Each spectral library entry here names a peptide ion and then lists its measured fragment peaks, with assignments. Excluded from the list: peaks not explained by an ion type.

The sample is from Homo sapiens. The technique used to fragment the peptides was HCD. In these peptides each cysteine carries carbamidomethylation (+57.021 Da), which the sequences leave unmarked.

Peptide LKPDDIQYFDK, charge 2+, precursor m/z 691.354
[129.102,100] [y1-18]
[1140.518,20] [y9]
[120.081,11] [imm F]
[328.113,8] [internal-PDD]
[572.271,7] [y4]
[570.762,6] [y9^2]
[242.185,5] [b2]
[569.256,5] [internal-PDDIQ]
[928.439,4] [y7]
[147.112,4] [y1]
[1043.464,4] [y8]
[101.071,4] [imm Q]
[262.140,4] [y2]
[409.208,3] [y3]
[732.319,3] [internal-PDDIQY]
[441.197,3] [internal-PDDI]
[700.334,3] [y5]
[813.418,3] [y6]
[683.305,2] [y5-17]
[136.076,2] [imm Y]
[634.808,2] [y10^2]
[225.160,2] [b2-17]
[130.086,2] [y1-17]
ID confidence: 0.99

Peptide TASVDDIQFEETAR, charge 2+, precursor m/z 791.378
[752.357,100] [y6]
[880.410,75] [y7]
[1223.558,53] [y10]
[605.291,53] [y5]
[120.081,53] [imm F]
[476.246,51] [y4]
[863.389,39] [y7-17]
[175.118,31] [y1]
[993.495,27] [y8]
[977.457,26] [b9]
[242.112,14] [b3-18]
[347.200,13] [y3]
[258.144,12] [internal-ASV]
[862.394,10] [y7-18]
ID confidence: 0.90

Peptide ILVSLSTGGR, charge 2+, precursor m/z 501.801
[776.427,100] [y8]
[677.359,90] [y7]
[199.181,83] [a2]
[227.176,64] [b2]
[477.243,62] [y5]
[590.327,23] [y6]
[175.119,10] [y1]
[889.510,9] [y9]
[390.210,8] [y4]
[758.419,7] [y8-18]
[201.124,7] [internal-SL]
[185.165,7] [internal-LV-28]
[187.108,5] [internal-VS]
[216.098,5] [internal-TGG]
[289.162,5] [y3]
[158.093,4] [y1-17]
[659.350,4] [y7-18]
[213.160,4] [internal-LV]
[460.219,3] [y5-17]
[395.267,3] [b4-18]
[373.185,3] [y4-17]
[173.129,3] [internal-SL-28]
[459.233,3] [y5-18]
[413.276,2] [b4]
[326.245,2] [b3]
[272.133,2] [y3-17]
[159.113,1] [internal-VS-28]
ID confidence: 0.99

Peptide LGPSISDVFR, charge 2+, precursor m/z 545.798
[623.314,100] [y5]
[823.430,67] [y7]
[736.399,58] [y6]
[421.256,38] [y3]
[120.081,33] [imm F]
[460.746,32] [y8^2]
[185.092,22] [internal-PS]
[536.283,18] [y4]
[977.502,16] [y9]
[157.097,15] [internal-PS-28]
[167.081,14] [internal-PS-18]
[175.119,13] [y1]
[143.118,12] [a2]
[403.213,11] [y7-18^2]
[920.482,10] [y8]
[337.185,10] [b4-18]
[224.103,8] [internal-GPS-18]
[155.082,8] [internal-GP]
[322.187,7] [y2]
[171.113,5] [b2]
[201.123,4] [internal-SI]
[127.087,4] [internal-GP-28]
[805.412,3] [y7-18]
[902.476,3] [y8-18]
[242.112,3] [internal-GPS]
[173.128,3] [internal-SI-28]
[158.093,2] [y1-17]
[305.161,2] [y2-17]
[519.256,2] [y4-17]
ID confidence: 0.99

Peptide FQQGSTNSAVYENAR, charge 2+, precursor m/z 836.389
[120.081,100] [imm F]
[1268.589,93] [y12]
[652.306,83] [y5]
[276.135,76] [b2]
[1396.646,73] [y13]
[909.444,46] [y8]
[1023.485,38] [y9]
[751.375,35] [y6]
[1124.535,35] [y10]
[822.410,32] [y7]
[489.243,29] [y4]
[689.823,27] [y13-18^2]
[1211.568,26] [y11]
[259.108,26] [b2-17]
[1379.626,23] [y13-17]
[101.072,18] [imm Q]
[753.848,17] [y14-18^2]
[360.200,17] [y3]
[404.195,15] [b3]
[175.119,14] [y1]
[257.125,12] [internal-QQ]
[186.088,7] [internal-QG]
[461.217,5] [b4]
[1507.677,4] [y14-17]
[387.167,4] [b3-17]
ID confidence: 0.99

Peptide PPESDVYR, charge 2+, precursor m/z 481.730
[865.405,100] [y7]
[433.206,67] [y7^2]
[639.309,51] [y5]
[768.352,44] [y6]
[437.253,19] [y3]
[175.119,16] [y1]
[136.076,7] [imm Y]
[424.202,7] [y7-18^2]
[429.164,5] [internal-PESD]
[552.276,5] [y4]
[195.113,3] [b2]
ID confidence: 0.99